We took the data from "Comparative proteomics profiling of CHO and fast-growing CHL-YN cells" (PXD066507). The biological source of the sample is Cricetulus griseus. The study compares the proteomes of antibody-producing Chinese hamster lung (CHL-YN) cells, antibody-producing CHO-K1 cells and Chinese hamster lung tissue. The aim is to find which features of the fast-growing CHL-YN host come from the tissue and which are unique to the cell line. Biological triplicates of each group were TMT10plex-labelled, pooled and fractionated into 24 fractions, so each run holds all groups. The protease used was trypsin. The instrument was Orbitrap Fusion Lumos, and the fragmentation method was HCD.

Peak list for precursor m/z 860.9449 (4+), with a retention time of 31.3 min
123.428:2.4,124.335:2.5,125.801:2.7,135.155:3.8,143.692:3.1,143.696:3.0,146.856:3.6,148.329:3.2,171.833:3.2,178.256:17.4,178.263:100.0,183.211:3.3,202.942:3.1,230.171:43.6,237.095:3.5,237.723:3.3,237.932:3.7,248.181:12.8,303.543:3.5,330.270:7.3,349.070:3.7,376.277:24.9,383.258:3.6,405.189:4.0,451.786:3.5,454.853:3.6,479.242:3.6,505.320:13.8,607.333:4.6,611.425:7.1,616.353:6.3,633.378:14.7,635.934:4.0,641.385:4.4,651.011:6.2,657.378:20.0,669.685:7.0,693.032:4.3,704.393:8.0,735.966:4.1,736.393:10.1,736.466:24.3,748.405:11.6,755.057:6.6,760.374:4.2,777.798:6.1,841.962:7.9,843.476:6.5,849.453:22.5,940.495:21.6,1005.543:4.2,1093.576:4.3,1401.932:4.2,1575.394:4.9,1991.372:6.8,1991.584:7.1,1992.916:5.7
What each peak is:
* 376.277 = y1 +K[TMT6plex]
* 505.320 = y2 +E
* 633.378 = y3 +Q
* 748.405 = y4 +D
* 849.453 = y5 +T
* 1005.543 = y7 +GV
* 657.378 = b4
* 940.495 = b7 +PAD
* 841.962 = b12++
* 607.333 = b13+++ +H
* 693.032 = b16+++ +EGA
* 616.353 = y3-NH3
* 641.385 = int(ADK[TMT6plex]P)
* 230.171 = cleaved tag
Leading candidate: [Acetyl]-AADK[TMT6plex]PADQGAEK[TMT6plex]HEGAGQSSGVTDQEK[TMT6plex], 90%
Formula: C135[13C]12H237N38[15N]3O53
Calculated mass: 3439.7424 Da
Error: +2.3 ppm
Bonds covered: 11 of 26
Protein match: CCR4-NOT transcription complex subunit 10 (Cnot10, A0A8C2N239)
Protein positions: 2-28
Measured neutral mass: 3439.750 Da